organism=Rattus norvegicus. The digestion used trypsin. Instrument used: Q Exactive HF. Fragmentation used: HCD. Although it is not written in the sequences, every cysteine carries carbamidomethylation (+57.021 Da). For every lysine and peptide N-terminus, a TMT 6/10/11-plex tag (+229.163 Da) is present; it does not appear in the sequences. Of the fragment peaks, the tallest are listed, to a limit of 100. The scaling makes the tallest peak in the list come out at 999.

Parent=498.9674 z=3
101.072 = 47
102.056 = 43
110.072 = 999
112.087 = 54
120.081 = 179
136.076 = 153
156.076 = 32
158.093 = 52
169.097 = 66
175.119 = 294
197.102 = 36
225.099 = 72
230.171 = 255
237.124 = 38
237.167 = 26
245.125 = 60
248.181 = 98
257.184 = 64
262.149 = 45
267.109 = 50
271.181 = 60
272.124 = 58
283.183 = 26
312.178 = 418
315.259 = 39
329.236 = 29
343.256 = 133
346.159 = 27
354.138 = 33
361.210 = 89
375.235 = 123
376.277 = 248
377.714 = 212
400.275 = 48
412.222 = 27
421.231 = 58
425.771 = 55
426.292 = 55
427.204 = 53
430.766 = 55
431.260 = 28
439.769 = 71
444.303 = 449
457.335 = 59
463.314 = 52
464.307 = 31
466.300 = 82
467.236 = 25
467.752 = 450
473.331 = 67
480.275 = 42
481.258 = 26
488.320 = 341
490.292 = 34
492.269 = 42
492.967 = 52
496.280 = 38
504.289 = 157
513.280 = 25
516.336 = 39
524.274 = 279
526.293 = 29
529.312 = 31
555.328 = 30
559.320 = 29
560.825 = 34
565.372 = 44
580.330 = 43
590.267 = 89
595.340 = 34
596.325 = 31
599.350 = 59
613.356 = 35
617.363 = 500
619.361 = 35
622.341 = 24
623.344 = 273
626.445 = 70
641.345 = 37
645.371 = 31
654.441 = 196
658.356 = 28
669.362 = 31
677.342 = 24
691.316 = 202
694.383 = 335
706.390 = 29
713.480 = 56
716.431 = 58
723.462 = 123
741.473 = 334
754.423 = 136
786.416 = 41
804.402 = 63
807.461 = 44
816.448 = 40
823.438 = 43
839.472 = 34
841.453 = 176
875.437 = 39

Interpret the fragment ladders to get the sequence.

Precursor: m/z 498.9674; charge: 3+; neutral mass: 1493.880 Da.

y series, C-terminal residue first, counted from water plus a proton (19.018):
y1 175.119: +156.101 = R
y2 262.149: +87.030 = S
y3 375.235: +113.086 = L/I
y4 488.320: +113.085 = L/I
y5 617.363: +129.043 = E
y6 754.423: +137.060 = H
y7 841.453: +87.030 = S
What remains between the final y ion and the whole peptide (MH+)? 653.43 = an open gap

b ladder as read from the N-terminus, with a proton (1.007) as the base:
b1 343.256: +342.249 = L/I with the terminal +229.16
b2 444.303: +101.047 = T
b4 654.441: +210.138 = perhaps L/I + P (order unknown)
b5 741.473: +87.032 = S

These singly charged ions give only part of the sequence: LT<210.138>SHELLSR. Leu and Ile weigh the same, so both are written L.

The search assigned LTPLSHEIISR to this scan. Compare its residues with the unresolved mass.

The gap of 210.138 is PL, calculated 210.137.
Whole peptide: calculated 1493.877 Da, measured 1493.880.

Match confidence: secure
Labelled peaks: 102.06 -> E immonium; 110.07 -> H immonium; 112.09 -> R-17 immonium; 158.09 -> y1-17; 175.12 -> y1; 197.10 -> int SH-28; 225.10 -> int SH; 230.17 -> whole tag; 245.13 -> y2-17; 262.15 -> y2; 267.11 -> int HE; 315.26 -> a1; 343.26 -> b1; 375.24 -> y3; 377.71 -> y6(2+); 412.22 -> y7-18(2+); 421.23 -> y7(2+); 426.29 -> b2-18; 430.77 -> b6-18(2+); 439.77 -> b6(2+); 444.30 -> b2; 488.32 -> y4; 492.97 -> p-18(3+); 504.29 -> b7(2+); 599.35 -> y5-18; 617.36 -> y5; 626.45 -> a4; 654.44 -> b4; 713.48 -> a5; 723.46 -> b5-18; 741.47 -> b5; 754.42 -> y6; 823.44 -> y7-18; 841.45 -> y7